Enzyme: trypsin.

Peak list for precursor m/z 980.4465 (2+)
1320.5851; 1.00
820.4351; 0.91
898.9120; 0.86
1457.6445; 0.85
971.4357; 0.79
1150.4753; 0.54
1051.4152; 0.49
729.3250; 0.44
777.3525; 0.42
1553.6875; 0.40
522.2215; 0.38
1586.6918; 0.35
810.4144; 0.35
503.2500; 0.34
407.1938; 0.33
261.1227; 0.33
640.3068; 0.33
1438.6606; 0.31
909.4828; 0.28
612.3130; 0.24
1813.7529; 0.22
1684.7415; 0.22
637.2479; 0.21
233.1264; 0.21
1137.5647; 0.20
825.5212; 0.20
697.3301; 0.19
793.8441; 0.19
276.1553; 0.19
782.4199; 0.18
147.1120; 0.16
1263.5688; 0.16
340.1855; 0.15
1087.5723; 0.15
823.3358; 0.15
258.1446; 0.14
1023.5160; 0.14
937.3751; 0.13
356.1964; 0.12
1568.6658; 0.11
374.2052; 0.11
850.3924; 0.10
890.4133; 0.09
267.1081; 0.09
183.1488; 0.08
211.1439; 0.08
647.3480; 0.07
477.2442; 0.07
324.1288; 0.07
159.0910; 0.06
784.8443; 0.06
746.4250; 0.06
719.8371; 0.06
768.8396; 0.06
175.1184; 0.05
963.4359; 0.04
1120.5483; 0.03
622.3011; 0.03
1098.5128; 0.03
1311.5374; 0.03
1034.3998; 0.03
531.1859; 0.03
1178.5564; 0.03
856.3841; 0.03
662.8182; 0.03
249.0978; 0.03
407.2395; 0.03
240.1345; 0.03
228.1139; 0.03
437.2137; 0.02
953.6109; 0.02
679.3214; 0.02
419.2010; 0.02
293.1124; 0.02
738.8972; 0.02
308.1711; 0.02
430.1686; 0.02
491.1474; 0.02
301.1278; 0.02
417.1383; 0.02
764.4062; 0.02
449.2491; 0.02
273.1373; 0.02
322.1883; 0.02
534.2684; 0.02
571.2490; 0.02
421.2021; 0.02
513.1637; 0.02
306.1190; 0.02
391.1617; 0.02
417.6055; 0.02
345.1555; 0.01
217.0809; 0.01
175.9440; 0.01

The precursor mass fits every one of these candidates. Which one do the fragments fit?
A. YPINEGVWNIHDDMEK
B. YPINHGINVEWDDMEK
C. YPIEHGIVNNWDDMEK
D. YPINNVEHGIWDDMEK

C, which is YPIEHGIVNNWDDMEK.

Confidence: near certain
Peak annotations:
147.1120,y1
159.0910,Imm-W
183.1488,int PI-CO
211.1439,int PI
233.1264,a2
249.0978,int EH-H2O
258.1446,y2-H2O
261.1227,b2
267.1081,int EH
276.1553,y2
301.1278,int NW
306.1190,int EHG-H2O
308.1711,int HGI
324.1288,int EHG
340.1855,int PIE
356.1964,b3-H2O
374.2052,b3
407.1938,y3
407.2395,int HGIV
417.1383,int WDD
437.2137,int IEHG
477.2442,int PIEH
503.2500,b4
522.2215,y4
531.1859,int NWDD
534.2684,int PIEHG
612.3130,a5
622.3011,b5-H2O
637.2479,y5
640.3068,b5
647.3480,int PIEHGI
679.3214,b6-H2O
697.3301,b6
719.8371,b12(2+)
729.3250,y12(2+)
768.8396,b13-NH3(2+)
777.3525,b13(2+)
782.4199,a7
784.8443,y13-H2O(2+)
793.8441,y13(2+)
810.4144,b7
823.3358,y6
850.3924,y14(2+)
890.4133,y15-NH3(2+)
898.9120,y15(2+)
909.4828,b8
937.3751,y7
971.4357,p-H2O(2+)
1023.5160,b9
1034.3998,y8-NH3
1051.4152,y8
1120.5483,b10-NH3
1137.5647,b10
1150.4753,y9
1263.5688,y10
1320.5851,y11
1438.6606,b12
1457.6445,y12
1553.6875,b13
1568.6658,y13-H2O
1586.6918,y13
1684.7415,b14
1813.7529,b15